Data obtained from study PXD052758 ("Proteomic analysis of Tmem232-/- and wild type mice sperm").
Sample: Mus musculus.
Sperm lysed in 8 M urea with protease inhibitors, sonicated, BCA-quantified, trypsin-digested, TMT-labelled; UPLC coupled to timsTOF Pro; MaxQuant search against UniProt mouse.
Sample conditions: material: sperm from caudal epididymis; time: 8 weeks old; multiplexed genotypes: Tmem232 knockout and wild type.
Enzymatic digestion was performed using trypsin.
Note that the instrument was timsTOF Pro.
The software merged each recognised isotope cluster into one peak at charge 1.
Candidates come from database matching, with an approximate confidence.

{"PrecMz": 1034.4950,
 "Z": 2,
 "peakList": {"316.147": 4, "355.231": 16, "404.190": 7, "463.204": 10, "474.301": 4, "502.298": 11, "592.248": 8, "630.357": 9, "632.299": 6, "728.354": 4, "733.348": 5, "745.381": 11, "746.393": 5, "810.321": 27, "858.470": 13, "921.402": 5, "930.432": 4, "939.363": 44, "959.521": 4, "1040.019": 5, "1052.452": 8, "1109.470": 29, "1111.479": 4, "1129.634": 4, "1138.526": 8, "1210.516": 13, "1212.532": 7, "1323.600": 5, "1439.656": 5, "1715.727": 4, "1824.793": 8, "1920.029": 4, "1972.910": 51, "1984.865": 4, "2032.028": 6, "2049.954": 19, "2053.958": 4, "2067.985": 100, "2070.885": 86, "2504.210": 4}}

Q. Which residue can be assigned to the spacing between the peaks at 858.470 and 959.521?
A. Gap of 101.051 observed, consistent with residue mass 101.048 for threonine (T).

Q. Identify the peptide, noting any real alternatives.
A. LLQFQDLTGIESMEQC(cam)R
ID confidence: 99%

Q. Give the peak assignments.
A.
355.231,b3
404.190,int(QFQ)
463.204,y3
502.298,b4
592.248,y4
630.357,b5
728.354,b6-17
745.381,b6
810.321,y6
858.470,b7
921.402,y15^2+
939.363,y7
959.521,b8
1052.452,y8
1109.470,y9
1129.634,b10
1210.516,y10
1323.600,y11
1824.793,y15-17
2067.985,precursor

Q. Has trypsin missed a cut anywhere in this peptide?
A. Zero.

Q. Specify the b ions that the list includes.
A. b3, b4, b5, b6, b7, b8 and b10.

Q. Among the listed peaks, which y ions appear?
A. y3, y4, y6, y7, y8, y9, y10, y11 and y15.

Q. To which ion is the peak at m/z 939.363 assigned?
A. The peak at m/z 939.363 comes from y7, that is, the last 7 residues (ESMEQCR), charge 1+.